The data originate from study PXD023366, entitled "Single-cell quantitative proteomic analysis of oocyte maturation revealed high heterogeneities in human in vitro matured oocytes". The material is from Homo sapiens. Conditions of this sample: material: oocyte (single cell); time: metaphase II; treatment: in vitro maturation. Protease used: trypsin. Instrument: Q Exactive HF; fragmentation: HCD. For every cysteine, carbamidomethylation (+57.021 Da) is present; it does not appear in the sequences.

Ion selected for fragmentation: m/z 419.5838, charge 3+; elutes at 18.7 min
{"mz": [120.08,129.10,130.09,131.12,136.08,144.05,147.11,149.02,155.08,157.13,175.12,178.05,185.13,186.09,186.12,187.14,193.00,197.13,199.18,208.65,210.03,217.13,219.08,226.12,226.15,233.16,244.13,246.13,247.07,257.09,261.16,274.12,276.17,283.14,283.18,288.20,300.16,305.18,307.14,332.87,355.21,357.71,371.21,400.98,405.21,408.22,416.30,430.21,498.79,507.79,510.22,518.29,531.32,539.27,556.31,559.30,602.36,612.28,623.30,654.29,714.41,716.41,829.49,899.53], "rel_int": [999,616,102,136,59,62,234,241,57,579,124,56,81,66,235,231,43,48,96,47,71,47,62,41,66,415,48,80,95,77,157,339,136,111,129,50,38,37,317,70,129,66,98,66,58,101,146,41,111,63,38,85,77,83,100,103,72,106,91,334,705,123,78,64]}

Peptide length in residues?
Its length is 11 residues.

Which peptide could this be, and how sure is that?
#1 FIPGKPVLETR, secure, 99%

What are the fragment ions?
120.08 is imm(F) | 175.12 is y1 | 233.16 is a2 | 261.16 is b2 | 276.17 is y2 | 283.18 is internal-PGK | 332.87 is y9^3 | 357.71 is y6^2 | 405.21 is y3 | 498.79 is y9^2 | 518.29 is y4 | 714.41 is y6 | 899.53 is y8
Likely interfering peptide: FPGQLNADLRK/3 at m/z 420.23, with 147.11 is y1 | 416.30 is y3 | 430.21 is b4 | 531.32 is y4 | 602.36 is y5 | 716.41 is y6 | 829.49 is y7